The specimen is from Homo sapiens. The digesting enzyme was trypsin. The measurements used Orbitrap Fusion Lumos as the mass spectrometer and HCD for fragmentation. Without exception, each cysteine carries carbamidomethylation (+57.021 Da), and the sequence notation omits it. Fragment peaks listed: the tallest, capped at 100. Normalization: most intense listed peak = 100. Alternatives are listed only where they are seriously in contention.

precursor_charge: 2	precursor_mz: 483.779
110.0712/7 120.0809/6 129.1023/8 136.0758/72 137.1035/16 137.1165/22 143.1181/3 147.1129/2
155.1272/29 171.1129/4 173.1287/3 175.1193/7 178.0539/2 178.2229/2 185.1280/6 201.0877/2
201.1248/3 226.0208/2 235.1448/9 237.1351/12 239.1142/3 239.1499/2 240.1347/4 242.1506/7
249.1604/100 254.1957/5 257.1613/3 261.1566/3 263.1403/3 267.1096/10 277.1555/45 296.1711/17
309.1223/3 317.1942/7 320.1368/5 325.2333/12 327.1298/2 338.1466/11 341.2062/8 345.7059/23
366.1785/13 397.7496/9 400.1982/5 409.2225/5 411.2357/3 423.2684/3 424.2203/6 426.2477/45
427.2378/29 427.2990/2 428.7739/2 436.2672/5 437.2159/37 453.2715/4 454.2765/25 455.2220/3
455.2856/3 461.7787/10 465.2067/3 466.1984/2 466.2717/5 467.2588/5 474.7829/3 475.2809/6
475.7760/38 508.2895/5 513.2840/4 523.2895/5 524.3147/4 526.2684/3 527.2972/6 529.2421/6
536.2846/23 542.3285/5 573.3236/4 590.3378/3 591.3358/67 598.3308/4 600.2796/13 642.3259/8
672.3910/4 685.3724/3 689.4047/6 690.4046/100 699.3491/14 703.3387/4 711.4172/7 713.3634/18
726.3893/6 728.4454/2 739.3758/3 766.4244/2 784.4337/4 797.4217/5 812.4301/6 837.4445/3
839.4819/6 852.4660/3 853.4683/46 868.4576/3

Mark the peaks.
155.1272,y1
254.1957,y2
325.2333,y3
454.2765,y4
591.3358,y5
296.1711,y5++
690.4046,y6
345.7059,y6++
853.4683,y7
427.2378,y7++
277.1555,b2
513.2840,b4
642.3259,b5
713.3634,b6
812.4301,b7
137.1165,y1-H2O
436.2672,y4-H2O
573.3236,y5-H2O
672.3910,y6-H2O
249.1604,a2
685.3724,a6
784.4337,a7
143.1181,int AV-CO
171.1129,int AV
201.0877,int EA
235.1448,int YV-CO
237.1351,int VH
239.1142,int HE-CO
263.1403,int YV
267.1096,int HE
320.1368,int HEA-H2O
338.1466,int HEA
366.1785,int VHE
400.1982,int YVH
437.2159,int VHEA
529.2421,int YVHE
110.0712,immonium H
136.0758,immonium Y

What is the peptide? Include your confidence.
LYVHEAVK(+8), 99%

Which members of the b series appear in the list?
b2, b4, b5, b6 and b7.

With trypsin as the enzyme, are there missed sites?
The peptide contains none.